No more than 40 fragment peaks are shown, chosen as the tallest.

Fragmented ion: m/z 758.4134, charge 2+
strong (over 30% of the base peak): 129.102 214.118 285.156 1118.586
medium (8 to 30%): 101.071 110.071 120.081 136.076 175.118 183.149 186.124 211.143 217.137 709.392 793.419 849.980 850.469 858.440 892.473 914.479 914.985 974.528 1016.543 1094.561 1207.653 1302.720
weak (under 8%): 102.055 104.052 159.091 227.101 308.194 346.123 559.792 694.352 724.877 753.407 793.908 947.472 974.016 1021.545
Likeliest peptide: NVAIPEVVADYIGR
How sure: 99%
Modified residues: none; Molecular formula: C68H110N18O21; Precursor error: +1.9 ppm; Intensity explained: 52%; Species: Akkermansia muciniphila; Precursor neutral mass: 1514.812 Da; Stretches of unproven order: N1-V2, E6-V7, A9-G13
Labelled peaks: 175.118 (y1), 694.352 (y6), 793.419 (y7), 1021.545 (y9), 1118.586 (y10), 559.792 (y10(2+)), 1302.720 (y12), 214.118 (b2), 285.156 (b3), 186.124 (a2), 183.149 (int. IP-CO), 211.143 (int. IP), 227.101 (int. PE), 102.055 (immonium E), 136.076 (immonium Y)

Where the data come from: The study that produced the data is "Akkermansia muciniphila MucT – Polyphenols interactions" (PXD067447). Biological source: Akkermansia muciniphila ATCC BAA-835. The proteins underwent trypsin digestion. Instrument: Orbitrap Exploris 480 (fragmentation by HCD).